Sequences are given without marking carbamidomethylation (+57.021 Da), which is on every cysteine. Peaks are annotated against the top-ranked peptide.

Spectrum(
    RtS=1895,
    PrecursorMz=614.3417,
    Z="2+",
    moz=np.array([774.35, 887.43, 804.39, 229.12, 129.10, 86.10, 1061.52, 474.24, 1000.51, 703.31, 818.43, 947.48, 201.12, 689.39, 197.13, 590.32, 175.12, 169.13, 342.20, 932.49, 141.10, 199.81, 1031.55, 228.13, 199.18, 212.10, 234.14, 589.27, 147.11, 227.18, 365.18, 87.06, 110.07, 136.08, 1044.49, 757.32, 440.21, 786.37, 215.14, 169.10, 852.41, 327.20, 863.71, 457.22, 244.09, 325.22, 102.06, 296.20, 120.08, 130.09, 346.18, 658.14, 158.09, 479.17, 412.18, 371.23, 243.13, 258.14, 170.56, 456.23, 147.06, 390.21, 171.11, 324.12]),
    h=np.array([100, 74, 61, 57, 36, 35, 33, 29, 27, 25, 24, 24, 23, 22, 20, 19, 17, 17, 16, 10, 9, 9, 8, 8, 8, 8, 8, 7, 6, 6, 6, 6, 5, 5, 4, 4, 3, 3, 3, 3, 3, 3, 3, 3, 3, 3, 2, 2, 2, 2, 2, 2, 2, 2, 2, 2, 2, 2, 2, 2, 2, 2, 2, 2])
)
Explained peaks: 86.10 (imm(L/I)) | 87.06 (imm(N)) | 129.10 (y1-H2O) | 130.09 (y1-NH3) | 147.11 (y1) | 169.13 (a2) | 197.13 (b2) | 234.14 (y2) | 296.20 (b3) | 325.22 (internal-PVK) | 365.18 (y3) | 440.21 (internal-PNID) | 804.39 (y7) | 932.49 (y8) | 1031.55 (y9)
Top hit: VPVKPNIDMSK [99%]
Monoisotopic mass: 1226.6693 Da
Intensity explained: 27%
Looks chimeric with: VEIIANDQGNR [z=2] - 175.12 (y1) | 229.12 (b2) | 342.20 (b3) | 346.18 (y3) | 474.24 (y4) | 589.27 (y5) | 703.31 (y6) | 774.35 (y7) | 887.43 (y8) | 1000.51 (y9)

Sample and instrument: Taxonomy: Schistosoma mansoni. Sample conditions: material: esophageal fragment of adult worm; time: adult, 45 days after mouse infection. Enzyme used for proteolysis: trypsin. Measurements were performed with Q Exactive HF as the instrument.